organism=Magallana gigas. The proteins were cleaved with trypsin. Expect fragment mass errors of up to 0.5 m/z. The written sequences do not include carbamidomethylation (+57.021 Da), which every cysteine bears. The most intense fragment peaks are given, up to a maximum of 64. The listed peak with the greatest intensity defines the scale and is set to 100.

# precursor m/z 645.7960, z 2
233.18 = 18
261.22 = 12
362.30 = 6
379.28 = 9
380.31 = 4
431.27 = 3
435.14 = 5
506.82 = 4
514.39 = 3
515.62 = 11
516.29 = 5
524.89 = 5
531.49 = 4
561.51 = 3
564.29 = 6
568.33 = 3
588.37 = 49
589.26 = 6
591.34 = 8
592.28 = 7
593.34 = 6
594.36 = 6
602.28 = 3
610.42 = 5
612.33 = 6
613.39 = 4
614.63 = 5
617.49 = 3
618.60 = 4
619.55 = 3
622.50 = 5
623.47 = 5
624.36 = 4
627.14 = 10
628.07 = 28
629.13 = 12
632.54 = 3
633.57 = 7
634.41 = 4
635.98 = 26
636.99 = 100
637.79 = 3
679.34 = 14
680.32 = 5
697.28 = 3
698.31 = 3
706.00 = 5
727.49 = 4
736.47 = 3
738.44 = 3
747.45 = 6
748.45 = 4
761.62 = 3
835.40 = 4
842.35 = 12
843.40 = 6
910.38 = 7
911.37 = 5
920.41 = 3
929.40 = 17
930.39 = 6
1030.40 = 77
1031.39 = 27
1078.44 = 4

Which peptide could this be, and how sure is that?
#1 FITSYDESNSK (confidence 0.99)

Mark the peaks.
233.18: a(2)
261.22: b(2)
362.30: b(3)
431.27: b(4)-H2O
435.14: y(4)
515.62: y(9)++
564.29: y(5)
612.33: b(5)
636.99: prec-H2O++
679.34: y(6)
680.32: y(6) isotope
727.49: b(6)
842.35: y(7)
843.40: y(7) isotope
929.40: y(8)
930.39: y(8) isotope
1030.40: y(9)
1031.39: y(9) isotope

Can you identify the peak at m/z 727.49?
It is b(6) at m/z 727.49: the first 6 residues (FITSYD), charge 1+.

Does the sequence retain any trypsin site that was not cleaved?
None.

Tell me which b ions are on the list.
b2, b3, b5 and b6.

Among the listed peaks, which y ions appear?
y4, y5, y6, y7, y8 and y9.